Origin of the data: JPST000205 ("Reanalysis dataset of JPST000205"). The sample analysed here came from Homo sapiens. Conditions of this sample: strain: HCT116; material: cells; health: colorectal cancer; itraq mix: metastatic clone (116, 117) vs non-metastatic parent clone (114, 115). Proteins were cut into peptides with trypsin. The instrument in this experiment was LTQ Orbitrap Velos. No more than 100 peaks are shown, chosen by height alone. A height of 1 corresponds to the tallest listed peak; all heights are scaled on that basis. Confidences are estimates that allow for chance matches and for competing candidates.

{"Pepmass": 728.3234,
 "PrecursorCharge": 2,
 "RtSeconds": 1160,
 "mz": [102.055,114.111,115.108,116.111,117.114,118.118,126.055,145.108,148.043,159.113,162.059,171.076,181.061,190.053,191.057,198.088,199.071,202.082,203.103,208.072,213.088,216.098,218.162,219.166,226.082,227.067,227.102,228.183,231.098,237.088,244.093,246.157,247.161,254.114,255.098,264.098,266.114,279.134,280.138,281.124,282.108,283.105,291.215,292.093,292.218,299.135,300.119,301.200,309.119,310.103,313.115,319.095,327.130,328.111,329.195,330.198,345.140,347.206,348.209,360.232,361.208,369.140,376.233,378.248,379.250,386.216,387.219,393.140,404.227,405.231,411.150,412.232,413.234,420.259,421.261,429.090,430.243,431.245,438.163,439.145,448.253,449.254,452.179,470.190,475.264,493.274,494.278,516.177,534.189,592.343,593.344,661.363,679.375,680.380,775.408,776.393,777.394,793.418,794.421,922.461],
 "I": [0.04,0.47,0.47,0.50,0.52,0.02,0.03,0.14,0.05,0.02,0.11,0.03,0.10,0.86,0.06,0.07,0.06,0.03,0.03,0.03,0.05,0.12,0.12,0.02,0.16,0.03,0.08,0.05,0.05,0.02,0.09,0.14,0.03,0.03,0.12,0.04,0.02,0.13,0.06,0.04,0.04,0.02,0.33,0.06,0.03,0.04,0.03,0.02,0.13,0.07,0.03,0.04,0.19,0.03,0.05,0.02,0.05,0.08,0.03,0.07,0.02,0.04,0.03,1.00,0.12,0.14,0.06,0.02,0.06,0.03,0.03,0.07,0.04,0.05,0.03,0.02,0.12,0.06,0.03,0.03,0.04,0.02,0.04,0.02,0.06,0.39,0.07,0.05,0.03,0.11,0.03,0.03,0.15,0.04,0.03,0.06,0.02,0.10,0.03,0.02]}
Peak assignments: 291.215 (y1), 378.248 (y2), 493.274 (y3), 592.343 (y4), 679.375 (y5), 793.418 (y6), 922.461 (y7), 190.053 (b1), 319.095 (b2), 534.189 (b4), 475.264 (y3-H2O), 661.363 (y5-H2O), 775.408 (y6-H2O), 776.393 (y6-NH3), 255.098 (b2-CH4SO), 369.140 (b3-CH4SO), 470.190 (b4-CH4SO), 516.177 (b4-H2O), 162.059 (a1), 198.088 (int NT-H2O), 202.082 (int NS), 203.103 (int TE-CO), 213.088 (int TE-H2O), 216.098 (int NT), 226.082 (int EN-H2O), 231.098 (int TE), 244.093 (int EN), 327.130 (int ENT-H2O), 345.140 (int ENT), 102.055 (imm E), 145.108 (tag ion), 114.111 (reporter ion), 115.108 (reporter ion), 116.111 (reporter ion), 117.114 (reporter ion), 118.118 (reporter ion 13C), 191.057 (b1 13C), 292.218 (y1 13C), 379.250 (y2 13C), 494.278 (y3 13C), 593.344 (y4 13C), 680.380 (y5 13C), 777.394 (y6-NH3 13C), 794.421 (y6 13C)
Possible peptides:
1. (ac)-M(ox)ENTENSVDSK(itraq4) - confident
Formula: C54[13C]3H94N15[15N]O26S; Calculated monoisotopic mass: 1454.6317 Da; Mass error: +0.4 ppm; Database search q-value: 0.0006; From protein: Caspase-3 (CASP3, P42574); Neutral mass: 1454.632 Da; Stretches of unproven order: N3-T4